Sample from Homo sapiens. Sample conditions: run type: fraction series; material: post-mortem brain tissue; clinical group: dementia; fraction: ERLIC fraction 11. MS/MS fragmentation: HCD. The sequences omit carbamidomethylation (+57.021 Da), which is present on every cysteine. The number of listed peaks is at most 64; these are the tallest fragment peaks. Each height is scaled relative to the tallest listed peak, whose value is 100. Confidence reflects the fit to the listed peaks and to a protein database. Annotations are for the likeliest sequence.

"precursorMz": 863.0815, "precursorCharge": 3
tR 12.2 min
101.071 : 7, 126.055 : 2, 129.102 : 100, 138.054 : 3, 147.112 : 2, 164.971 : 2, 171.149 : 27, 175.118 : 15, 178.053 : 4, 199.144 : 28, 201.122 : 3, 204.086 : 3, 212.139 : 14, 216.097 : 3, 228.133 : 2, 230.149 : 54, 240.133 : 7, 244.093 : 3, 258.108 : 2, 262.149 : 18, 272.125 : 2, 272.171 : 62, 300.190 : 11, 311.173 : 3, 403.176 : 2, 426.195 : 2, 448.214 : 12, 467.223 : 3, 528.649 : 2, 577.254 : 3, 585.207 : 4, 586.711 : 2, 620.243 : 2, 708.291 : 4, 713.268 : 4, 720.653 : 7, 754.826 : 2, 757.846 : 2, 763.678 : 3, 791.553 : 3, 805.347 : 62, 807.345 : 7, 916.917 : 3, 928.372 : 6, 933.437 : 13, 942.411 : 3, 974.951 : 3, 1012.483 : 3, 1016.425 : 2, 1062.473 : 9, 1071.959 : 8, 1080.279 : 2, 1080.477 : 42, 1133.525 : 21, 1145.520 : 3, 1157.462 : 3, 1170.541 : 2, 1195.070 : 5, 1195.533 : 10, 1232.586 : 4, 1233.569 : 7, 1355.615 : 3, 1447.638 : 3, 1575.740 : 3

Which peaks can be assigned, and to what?
175.12 → y1 +R
262.15 → y2 +S
448.21 → y4 +GE
577.25 → y5 +E
708.29 → y6 +M
805.35 → y7 +P
403.18 → y7^2+
933.44 → y8 +K
467.22 → y8^2+
1062.47 → y9 +E
1133.53 → y10 +A
1232.59 → y11 +V
1575.74 → y14 +QSQ
916.92 → y16^2+ +QE
1080.48 → y19^2+ +PDD
199.14 → b2 +VV
300.19 → b3 +T
1012.48 → b9
1355.62 → b12 +QSQ
216.10 → y4-NH3^2+
1071.96 → y19-NH3^2+
171.15 → a2
201.12 → internal VT
212.14 → internal TK-H2O
228.13 → internal QV
230.15 → internal TK
244.09 → internal DQ
258.11 → internal QE
713.27 → internal PDDQEQ
101.07 → Imm-Q

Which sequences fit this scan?
VVTKPDDQEQSQVAEKPMEGESR
Conf.: high
Next best: none